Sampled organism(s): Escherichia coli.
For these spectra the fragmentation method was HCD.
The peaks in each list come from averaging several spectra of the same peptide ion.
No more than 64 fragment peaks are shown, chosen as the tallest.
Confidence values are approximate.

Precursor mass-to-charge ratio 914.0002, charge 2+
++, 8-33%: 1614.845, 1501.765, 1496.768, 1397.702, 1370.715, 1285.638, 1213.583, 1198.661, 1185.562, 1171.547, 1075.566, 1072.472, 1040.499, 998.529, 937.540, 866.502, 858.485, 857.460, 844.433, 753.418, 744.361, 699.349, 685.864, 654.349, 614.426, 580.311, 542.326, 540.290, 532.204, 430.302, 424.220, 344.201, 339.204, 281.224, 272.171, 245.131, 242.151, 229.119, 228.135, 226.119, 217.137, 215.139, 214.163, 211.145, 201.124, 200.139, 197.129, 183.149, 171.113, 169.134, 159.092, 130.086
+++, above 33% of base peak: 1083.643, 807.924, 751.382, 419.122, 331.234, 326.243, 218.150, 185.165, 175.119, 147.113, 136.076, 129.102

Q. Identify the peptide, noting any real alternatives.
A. IVIMGDDPKEDLAVLAK - 0.99

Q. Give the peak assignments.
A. y1 147.113; y2 218.150; y3 331.234; y4 430.302; y6 614.426; y8 858.485; y10 1083.643; y10(2+) 542.326; y11 1198.661; y13 1370.715; y13(2+) 685.864; y14 1501.765; y14(2+) 751.382; y15 1614.845; y15(2+) 807.924; y16(2+) 857.460; b3 326.243; b7 744.361; b11 1213.583; b13 1397.702; b13(2+) 699.349; b14 1496.768; y1-H2O 129.102; y1-NH3 130.086; y2-H2O 200.139; y2-NH3 201.124; a2 185.165; internal AV 171.113; internal IM-CO 217.137; internal DL 229.119; internal IM 245.131; internal VIM 344.201; internal MGDD 419.122; internal PKEDLA 654.349

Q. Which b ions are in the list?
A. b3, b7, b11, b13 and b14.

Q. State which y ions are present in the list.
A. y1, y2, y3, y4, y6, y8, y10, y11, y13, y14, y15 and y16.

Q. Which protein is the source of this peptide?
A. Inner membrane lipoprotein DcrB (dcrB, P0AEE1), residues 85 to 101.

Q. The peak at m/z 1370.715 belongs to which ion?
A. Assignment for m/z 1370.715: y13, i.e. the last 13 residues (GDDPKEDLAVLAK), charge 1+.